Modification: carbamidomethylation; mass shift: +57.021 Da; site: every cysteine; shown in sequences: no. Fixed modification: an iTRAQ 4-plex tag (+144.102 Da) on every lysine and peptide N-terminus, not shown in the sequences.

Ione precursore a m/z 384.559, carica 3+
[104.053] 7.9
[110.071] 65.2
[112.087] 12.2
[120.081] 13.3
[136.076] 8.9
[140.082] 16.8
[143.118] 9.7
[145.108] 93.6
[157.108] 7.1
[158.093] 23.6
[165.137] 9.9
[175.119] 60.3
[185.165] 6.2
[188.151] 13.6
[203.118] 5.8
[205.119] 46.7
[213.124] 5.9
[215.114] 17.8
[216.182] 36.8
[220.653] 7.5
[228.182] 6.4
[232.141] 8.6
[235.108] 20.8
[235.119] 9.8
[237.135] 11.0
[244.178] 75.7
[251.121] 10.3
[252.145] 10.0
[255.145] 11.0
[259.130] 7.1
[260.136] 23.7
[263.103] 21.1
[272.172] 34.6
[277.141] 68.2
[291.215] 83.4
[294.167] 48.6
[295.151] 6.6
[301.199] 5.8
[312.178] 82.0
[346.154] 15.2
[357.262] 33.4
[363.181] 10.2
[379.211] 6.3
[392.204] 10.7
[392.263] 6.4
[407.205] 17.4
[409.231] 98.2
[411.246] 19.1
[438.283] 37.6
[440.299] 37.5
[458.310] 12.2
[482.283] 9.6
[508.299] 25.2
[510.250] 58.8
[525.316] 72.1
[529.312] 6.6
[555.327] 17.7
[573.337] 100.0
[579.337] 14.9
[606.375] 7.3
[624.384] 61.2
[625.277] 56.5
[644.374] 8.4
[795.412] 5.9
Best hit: VITDAVHRP
Confidence in the match: 99%
PTMs: only the fixed ones
Chemical formula: C48[13C]3H86N15[15N]O14
Monoisotopic mass: 1150.6580 Da
Explained intensity: 42%
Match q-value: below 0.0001
Protein: Serine (or cysteine) peptidase inhibitor, clade A (alpha-1 antiproteinase, antitrypsin), member 16 (Serpina16, D3Z660)
Observed mass: 1150.655 Da
Peak annotations:
[104.053] 7.9 <unknown>
[110.071] 65.2 <Imm-H>
[112.087] 12.2 <Imm-R-NH3>
[120.081] 13.3 <unknown>
[136.076] 8.9 <unknown>
[140.082] 16.8 <unknown>
[143.118] 9.7 <unknown>
[145.108] 93.6 <whole tag>
[157.108] 7.1 <unknown>
[158.093] 23.6 <unknown>
[165.137] 9.9 <unknown>
[175.119] 60.3 <unknown>
[185.165] 6.2 <unknown>
[188.151] 13.6 <unknown>
[203.118] 5.8 <unknown>
[205.119] 46.7 <y3++>
[213.124] 5.9 <unknown>
[215.114] 17.8 <unknown>
[216.182] 36.8 <a1>
[220.653] 7.5 <unknown>
[228.182] 6.4 <unknown>
[232.141] 8.6 <unknown>
[235.108] 20.8 <unknown>
[235.119] 9.8 <unknown>
[237.135] 11.0 <unknown>
[244.178] 75.7 <b1>
[251.121] 10.3 <unknown>
[252.145] 10.0 <unknown>
[255.145] 11.0 <y2-NH3>
[259.130] 7.1 <unknown>
[260.136] 23.7 <unknown>
[263.103] 21.1 <unknown>
[272.172] 34.6 <y2>
[277.141] 68.2 <unknown>
[291.215] 83.4 <unknown>
[294.167] 48.6 <unknown>
[295.151] 6.6 <unknown>
[301.199] 5.8 <unknown>
[312.178] 82.0 <unknown>
[346.154] 15.2 <unknown>
[357.262] 33.4 <b2>
[363.181] 10.2 <unknown>
[379.211] 6.3 <unknown>
[392.204] 10.7 <y3-NH3>
[392.263] 6.4 <unknown>
[407.205] 17.4 <unknown>
[409.231] 98.2 <y3>
[411.246] 19.1 <unknown>
[438.283] 37.6 <unknown>
[440.299] 37.5 <b3-H2O>
[458.310] 12.2 <b3>
[482.283] 9.6 <unknown>
[508.299] 25.2 <y4>
[510.250] 58.8 <unknown>
[525.316] 72.1 <unknown>
[529.312] 6.6 <unknown>
[555.327] 17.7 <b4-H2O>
[573.337] 100.0 <b4>
[579.337] 14.9 <y5>
[606.375] 7.3 <unknown>
[624.384] 61.2 <unknown>
[625.277] 56.5 <unknown>
[644.374] 8.4 <b5>
[795.412] 5.9 <y7>

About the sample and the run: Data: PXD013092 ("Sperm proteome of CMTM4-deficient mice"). The sample comes from Mus musculus. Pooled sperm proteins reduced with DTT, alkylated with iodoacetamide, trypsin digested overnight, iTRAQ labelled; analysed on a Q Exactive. Sample details: material: sperm; itraq mix: Cmtm4 knockout and wild type. The proteins underwent trypsin digestion. For these measurements the instrument was Q Exactive.